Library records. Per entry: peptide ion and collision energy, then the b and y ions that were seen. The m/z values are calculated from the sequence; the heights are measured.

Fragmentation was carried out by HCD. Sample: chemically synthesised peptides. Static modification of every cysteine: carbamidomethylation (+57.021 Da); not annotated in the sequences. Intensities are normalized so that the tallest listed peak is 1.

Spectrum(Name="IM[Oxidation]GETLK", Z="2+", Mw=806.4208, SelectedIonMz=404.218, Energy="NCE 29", moz=np.array([147.11, 260.20, 261.13, 318.15, 347.68, 361.24, 447.19, 490.29, 547.31, 548.24, 694.34]), intensity=np.array([0.308, 0.140, 0.149, 0.012, 0.044, 0.153, 0.014, 0.020, 0.891, 0.047, 1.000]), annotation=["y1", "y2", "b2", "b3", "y6(2+)", "y3", "b4", "y4", "y5", "b5", "y6"])

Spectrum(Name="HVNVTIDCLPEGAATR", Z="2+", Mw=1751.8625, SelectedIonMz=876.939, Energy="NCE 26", moz=np.array([175.12, 237.13, 351.18, 450.25, 551.29, 664.38, 701.36, 779.40, 974.47, 1052.52, 1089.50, 1202.58, 1303.63, 1402.70, 1516.74]), intensity=np.array([0.078, 1.000, 0.127, 0.575, 0.166, 0.146, 0.509, 0.265, 0.348, 0.296, 0.521, 0.293, 0.612, 0.142, 0.665]), annotation=["y1", "b2", "b3", "b4", "b5", "b6", "y7", "b7", "y9", "b9", "y10", "y11", "y12", "y13", "y14"])

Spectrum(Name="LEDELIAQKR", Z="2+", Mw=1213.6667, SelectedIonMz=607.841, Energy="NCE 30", moz=np.array([175.12, 243.13, 303.21, 358.16, 364.74, 429.26, 431.27, 486.78, 487.20, 502.31, 551.30, 600.29, 615.39, 713.37, 728.48, 784.41, 857.52, 972.55, 1101.59]), intensity=np.array([0.168, 0.477, 0.088, 0.371, 0.055, 0.095, 0.164, 0.449, 0.289, 0.771, 0.329, 0.182, 0.856, 0.041, 0.502, 0.013, 0.277, 1.000, 0.174]), annotation=["y1", "b2", "y2", "b3", "y6(2+)", "y7(2+)", "y3", "y8(2+)", "b4", "y4", "y9(2+)", "b5", "y5", "b6", "y6", "b7", "y7", "y8", "y9"])

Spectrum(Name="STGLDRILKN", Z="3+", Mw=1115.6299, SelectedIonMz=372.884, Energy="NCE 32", moz=np.array([131.08, 133.06, 189.09, 261.16, 322.22, 374.24, 379.73, 436.27, 464.78, 515.31, 643.42, 758.45, 871.54, 928.56]), intensity=np.array([0.056, 1.000, 0.310, 0.334, 0.046, 0.066, 0.075, 0.111, 0.274, 0.058, 0.105, 0.256, 0.037, 0.047]), annotation=["y2(2+)", "y1", "b2", "y2", "y5(2+)", "y3", "y6(2+)", "y7(2+)", "y8(2+)", "y9(2+)", "y5", "y6", "y7", "y8"])

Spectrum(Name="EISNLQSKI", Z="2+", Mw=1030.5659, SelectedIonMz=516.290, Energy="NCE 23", moz=np.array([132.10, 243.13, 260.20, 294.69, 330.17, 347.23, 351.71, 395.23, 444.21, 450.74, 451.77, 475.29, 557.29, 588.37, 685.35, 702.41, 789.45, 900.48, 902.53]), intensity=np.array([0.207, 0.237, 0.133, 0.004, 0.018, 0.393, 0.024, 0.160, 0.025, 0.047, 0.020, 0.368, 0.049, 0.223, 0.046, 0.167, 1.000, 0.035, 0.017]), annotation=["y1", "b2", "y2", "y5(2+)", "b3", "y3", "y6(2+)", "y7(2+)", "b4", "b8(2+)", "y8(2+)", "y4", "b5", "y5", "b6", "y6", "y7", "b8", "y8"])